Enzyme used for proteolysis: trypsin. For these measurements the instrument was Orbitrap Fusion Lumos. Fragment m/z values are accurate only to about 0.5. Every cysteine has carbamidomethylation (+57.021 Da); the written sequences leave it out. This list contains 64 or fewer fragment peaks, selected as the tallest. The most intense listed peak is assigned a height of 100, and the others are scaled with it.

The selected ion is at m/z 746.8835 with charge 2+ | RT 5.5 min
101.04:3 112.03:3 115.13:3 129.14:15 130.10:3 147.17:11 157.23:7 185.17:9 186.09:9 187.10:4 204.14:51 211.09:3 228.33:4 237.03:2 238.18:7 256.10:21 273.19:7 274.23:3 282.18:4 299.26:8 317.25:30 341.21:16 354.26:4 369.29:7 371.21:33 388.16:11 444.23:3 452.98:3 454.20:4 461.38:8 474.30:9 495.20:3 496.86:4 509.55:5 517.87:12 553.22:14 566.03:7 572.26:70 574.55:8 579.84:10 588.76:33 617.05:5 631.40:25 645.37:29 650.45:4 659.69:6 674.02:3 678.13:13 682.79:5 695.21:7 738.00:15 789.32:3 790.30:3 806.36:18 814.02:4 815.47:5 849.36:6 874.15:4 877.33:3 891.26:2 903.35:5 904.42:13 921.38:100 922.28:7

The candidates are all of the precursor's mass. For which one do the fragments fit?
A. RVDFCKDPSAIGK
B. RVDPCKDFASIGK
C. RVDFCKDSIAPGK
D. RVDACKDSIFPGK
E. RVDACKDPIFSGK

Candidate A.

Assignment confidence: firm, 99%
Explained peaks:
mz,ion
147.17,y1
204.14,y2
317.25,y3
388.16,y4
572.26,y6
815.47,y8
256.10,b2
371.21,b3
678.13,b5
806.36,b6
921.38,b7
588.76,b10(2+)
645.37,b11(2+)
299.26,y3-H2O
238.18,b2-H2O
354.26,b3-NH3
789.32,b6-NH3
903.35,b7-H2O
904.42,b7-NH3
129.14,a1 or y1-H2O
738.00,parent-H2O(2+)
922.28,b7 iso1